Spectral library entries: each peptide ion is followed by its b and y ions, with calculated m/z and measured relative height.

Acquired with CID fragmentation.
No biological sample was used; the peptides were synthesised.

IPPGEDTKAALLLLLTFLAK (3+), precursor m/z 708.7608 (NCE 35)
	211.144(7) b2
	218.150(4) y2
	239.655(2) y4++
	290.179(3) y5++
	308.197(1) b3
	331.234(9) y3
	365.218(1) b4
	403.263(16) y7++
	455.237(3) b9++
	459.805(7) y8++
	478.302(57) y4
	490.756(8) b10++
	494.261(21) b5
	516.347(10) y9++
	547.298(40) b11++
	572.889(5) y10++
	579.350(71) y5
	603.840(88) b12++
	608.407(16) y11++
	609.288(55) b6
	660.382(100) b13++
	692.434(86) y6
	710.336(1) b7
	716.924(32) b14++
	758.497(39) y14++
	773.466(54) b15++
	805.518(61) y7
	816.011(17) y15++
	823.990(59) b16++
	838.430(10) b8
	880.532(6) y16++
	897.524(24) b17++
	909.043(23) y17++
	909.468(22) b9
	918.602(38) y8
	954.066(32) b18++
	980.505(14) b10
	989.585(32) b19++
	1006.096(4) y19++
	1031.686(23) y9
	1093.589(12) b11
	1144.770(4) y10
	1206.673(7) b12
	1215.807(3) y11
	1286.845(2) y12
	1319.757(3) b13
	1414.940(1) y13
	1432.841(1) b14
	1515.987(1) y14

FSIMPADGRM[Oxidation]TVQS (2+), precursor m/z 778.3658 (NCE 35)
	234.108(5) y2
	235.108(1) b2
	333.177(2) y3
	348.192(16) b3
	397.695(1) y7++
	434.225(4) y4
	455.208(1) y8++
	479.232(10) b4
	488.239(1) b9++
	539.253(15) y10++
	576.285(2) b5
	581.260(4) y5
	604.774(32) y11++
	612.281(2) b11++
	647.322(5) b6
	661.316(22) y12++
	661.815(22) b12++
	725.844(49) b13++
	737.361(4) y6
	762.349(6) b7
	794.383(13) y7
	819.371(1) b8
	909.409(7) y8
	975.472(5) b9
	980.447(5) y9
	1077.499(100) y10
	1122.507(9) b10
	1208.540(10) y11
	1223.555(5) b11
	1321.624(18) y12
	1322.623(44) b12
	1408.656(1) y13
	1450.682(1) b13

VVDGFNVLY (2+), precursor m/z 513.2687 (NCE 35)
	182.081(43) y1
	199.144(3) b2
	295.165(20) y2
	314.171(2) b3
	371.193(1) b4
	394.234(5) y3
	518.261(9) b5
	632.304(6) b6
	655.345(1) y5
	712.366(3) y6
	731.372(24) b7
	827.393(9) y7
	844.456(100) b8
	926.462(1) y8

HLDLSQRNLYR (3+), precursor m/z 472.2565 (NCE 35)
	175.119(3) y1
	226.137(1) y3++
	240.134(1) b4++
	251.150(15) b2
	283.158(1) y4++
	283.650(1) b5++
	338.182(2) y2
	347.680(1) b6++
	361.209(1) y5++
	366.177(8) b3
	425.730(2) b7++
	451.266(2) y3
	468.754(1) y7++
	479.261(1) b4
	482.752(1) b8++
	525.296(40) y8++
	539.294(3) b9++
	565.309(3) y4
	566.293(2) b5
	582.810(100) y9++
	620.825(3) b10++
	639.352(90) y10++
	694.352(1) b6
	721.410(1) y5
	850.453(1) b7
	936.501(1) y7
	964.496(1) b8
	1077.580(1) b9

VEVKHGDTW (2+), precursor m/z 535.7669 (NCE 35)
	205.097(17) y1
	229.118(45) b2
	297.174(1) b5++
	306.145(28) y2
	308.130(1) y5++
	328.187(9) b3
	372.177(2) y6++
	383.198(4) b7++
	421.172(1) y3
	421.711(100) y7++
	433.722(27) b8++
	456.282(2) b4
	478.193(1) y4
	486.233(34) y8++
	593.341(3) b5
	615.252(32) y5
	650.362(6) b6
	743.347(42) y6
	765.389(37) b7
	842.416(89) y7
	866.437(27) b8
	971.458(6) y8